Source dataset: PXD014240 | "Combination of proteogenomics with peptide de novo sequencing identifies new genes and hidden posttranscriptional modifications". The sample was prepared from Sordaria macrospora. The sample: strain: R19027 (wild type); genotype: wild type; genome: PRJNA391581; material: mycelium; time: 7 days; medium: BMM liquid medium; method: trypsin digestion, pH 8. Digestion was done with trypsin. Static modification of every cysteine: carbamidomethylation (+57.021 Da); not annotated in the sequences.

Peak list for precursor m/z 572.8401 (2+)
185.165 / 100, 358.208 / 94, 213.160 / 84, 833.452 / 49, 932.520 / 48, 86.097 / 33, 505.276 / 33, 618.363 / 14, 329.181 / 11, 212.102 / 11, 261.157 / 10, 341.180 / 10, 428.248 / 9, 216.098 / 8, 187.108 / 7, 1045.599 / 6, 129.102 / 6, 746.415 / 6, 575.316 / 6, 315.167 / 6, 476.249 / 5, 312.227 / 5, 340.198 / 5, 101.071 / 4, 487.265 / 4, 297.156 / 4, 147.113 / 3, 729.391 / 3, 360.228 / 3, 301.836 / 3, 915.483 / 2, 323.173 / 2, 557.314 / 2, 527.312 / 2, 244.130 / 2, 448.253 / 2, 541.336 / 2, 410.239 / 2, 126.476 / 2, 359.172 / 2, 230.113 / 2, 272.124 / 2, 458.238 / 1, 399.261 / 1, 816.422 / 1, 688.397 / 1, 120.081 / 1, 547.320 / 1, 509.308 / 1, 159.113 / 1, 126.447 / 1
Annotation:
147.113,y1+
261.157,y2+
358.208,y3+
505.276,y4+
618.363,y5+
746.415,y6+
833.452,y7+
932.520,y8+
1045.599,y9+
213.160,b2+
312.227,b3+
399.261,b4+
527.312,b5+
129.102,y1-H2O+
244.130,y2-NH3+
340.198,y3-H2O+
341.180,y3-NH3+
487.265,y4-H2O+
729.391,y6-NH3+
816.422,y7-NH3+
915.483,y8-NH3+
509.308,b5-H2O+
185.165,a2+
159.113,internal VS-CO
187.108,internal VS
212.102,internal PN
216.098,internal SQ
297.156,internal VSQ-H2O
315.167,internal VSQ
329.181,internal SQL
359.172,internal FPN
428.248,internal LVSQ
476.249,internal SQLF
86.097,Imm-L/I
101.071,Imm-Q
120.081,Imm-F
Assignment: VLVSQLFPNK (firm)
Bonds covered: 9 of 9; Source protein: Methionine aminopeptidase 2 (SMACR_05580, A0A8S8ZGL3); Position in protein: 75-84; Taxon: Sordaria macrospora; Measured neutral mass: 1143.666 Da; Order not fixed by the main ion series: none